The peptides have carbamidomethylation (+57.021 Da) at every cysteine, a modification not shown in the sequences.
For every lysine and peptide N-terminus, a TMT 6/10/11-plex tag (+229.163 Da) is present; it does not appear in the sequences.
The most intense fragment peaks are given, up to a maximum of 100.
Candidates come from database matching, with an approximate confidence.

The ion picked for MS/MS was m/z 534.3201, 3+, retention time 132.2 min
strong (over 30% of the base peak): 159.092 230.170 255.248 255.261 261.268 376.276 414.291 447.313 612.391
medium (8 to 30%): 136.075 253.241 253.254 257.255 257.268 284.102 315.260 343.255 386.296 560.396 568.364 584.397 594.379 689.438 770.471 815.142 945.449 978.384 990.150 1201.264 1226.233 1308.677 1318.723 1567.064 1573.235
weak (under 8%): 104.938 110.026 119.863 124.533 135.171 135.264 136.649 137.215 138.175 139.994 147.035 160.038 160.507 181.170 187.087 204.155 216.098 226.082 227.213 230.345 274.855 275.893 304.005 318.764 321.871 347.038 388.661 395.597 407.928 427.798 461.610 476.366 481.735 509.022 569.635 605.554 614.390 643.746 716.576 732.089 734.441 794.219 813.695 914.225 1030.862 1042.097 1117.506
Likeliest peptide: LAPTWNELAK (confident)
Mass error: -0.3 ppm
Cleavages seen: 7 of 9
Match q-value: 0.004
Observed mass: 1599.938 Da
What each peak is: 376.276 [y1]; 447.313 [y2]; 560.396 [y3]; 689.438 [y4]; 343.255 [b1]; 414.291 [b2]; 612.391 [b4]; 594.379 [b4-H2O]; 315.260 [a1]; 386.296 [a2]; 584.397 [a4]; 159.092 [immonium W]; 230.170 [tag ion]

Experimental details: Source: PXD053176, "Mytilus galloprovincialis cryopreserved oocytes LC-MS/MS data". The sample was prepared from Mytilus galloprovincialis. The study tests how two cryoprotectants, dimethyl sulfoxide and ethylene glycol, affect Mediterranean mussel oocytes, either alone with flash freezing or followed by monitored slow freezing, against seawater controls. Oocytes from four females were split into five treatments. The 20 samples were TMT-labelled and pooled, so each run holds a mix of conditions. The sample: material: oocytes; multiplexed conditions: seawater control, DMSO 1.5 M, ethylene glycol 1.5 M, each cryoprotectant with flash freezing or monitored slow freezing; fraction: 6. The sample was digested using trypsin. Note that the instrument was LTQ Orbitrap Elite.